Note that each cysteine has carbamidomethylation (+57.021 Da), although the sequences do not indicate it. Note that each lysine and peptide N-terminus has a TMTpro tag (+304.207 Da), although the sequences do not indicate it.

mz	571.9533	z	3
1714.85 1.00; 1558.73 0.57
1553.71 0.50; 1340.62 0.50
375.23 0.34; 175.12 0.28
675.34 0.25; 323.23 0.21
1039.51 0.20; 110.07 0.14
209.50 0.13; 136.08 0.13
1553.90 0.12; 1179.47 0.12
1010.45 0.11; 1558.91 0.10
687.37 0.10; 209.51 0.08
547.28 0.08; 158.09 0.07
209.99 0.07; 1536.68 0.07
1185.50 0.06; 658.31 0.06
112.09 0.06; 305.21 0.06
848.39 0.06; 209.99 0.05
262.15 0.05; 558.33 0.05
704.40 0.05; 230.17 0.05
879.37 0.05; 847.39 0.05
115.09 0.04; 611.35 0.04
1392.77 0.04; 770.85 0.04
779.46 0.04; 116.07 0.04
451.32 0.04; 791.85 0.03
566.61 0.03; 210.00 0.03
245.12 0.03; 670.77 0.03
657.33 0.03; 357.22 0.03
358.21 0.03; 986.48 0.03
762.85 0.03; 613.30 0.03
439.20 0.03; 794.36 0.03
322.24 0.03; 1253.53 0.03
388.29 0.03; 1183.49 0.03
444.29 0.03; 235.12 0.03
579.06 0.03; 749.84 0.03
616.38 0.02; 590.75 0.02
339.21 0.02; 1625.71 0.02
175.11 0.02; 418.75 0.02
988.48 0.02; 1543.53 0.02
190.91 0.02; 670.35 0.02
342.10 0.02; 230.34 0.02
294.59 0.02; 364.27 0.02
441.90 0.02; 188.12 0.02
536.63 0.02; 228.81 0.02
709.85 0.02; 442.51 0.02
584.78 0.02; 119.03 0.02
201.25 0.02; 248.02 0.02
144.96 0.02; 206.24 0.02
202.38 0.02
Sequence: RNEYGDQGDISR
Confidence: secure
Other possibilities: none
Monoisotopic mass: 1712.8403 Da
Mass error: -1.3 ppm
Bonds covered: 8 of 11
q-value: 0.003
Protein's organism: Python bivittatus
Order not fixed by the main ion series: N2-E3, G5-D6, G8-D9
Peak assignments:
m/z 175.12: y1 +R
m/z 262.15: y2 +S
m/z 375.23: y3 +I
m/z 188.12: y3++
m/z 547.28: y5 +GD
m/z 675.34: y6 +Q
m/z 847.39: y8 +GD
m/z 1010.45: y9 +Y
m/z 1253.53: y11 +NE
m/z 704.40: b3 +RNE
m/z 1039.51: b6 +YGD
m/z 158.09: y1-NH3
m/z 245.12: y2-NH3
m/z 357.22: y3-H2O
m/z 358.21: y3-NH3
m/z 657.33: y6-H2O
m/z 658.31: y6-NH3
m/z 558.33: b2-NH3
m/z 687.37: b3-NH3
m/z 112.09: imm. R-NH3
m/z 136.08: imm. Y
m/z 305.21: intact tag

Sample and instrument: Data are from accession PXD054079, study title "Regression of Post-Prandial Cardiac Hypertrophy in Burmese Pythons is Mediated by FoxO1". Organism of origin: Python bivittatus. Sample conditions: material: heart ventricle tissue; mixed: pooled feeding timepoints (TMT multiplex). Digestion protease: trypsin. Instrument: Q Exactive HF-X. Multiply charged fragments may be listed at their singly charged m/z, since the data were charge-deconvoluted.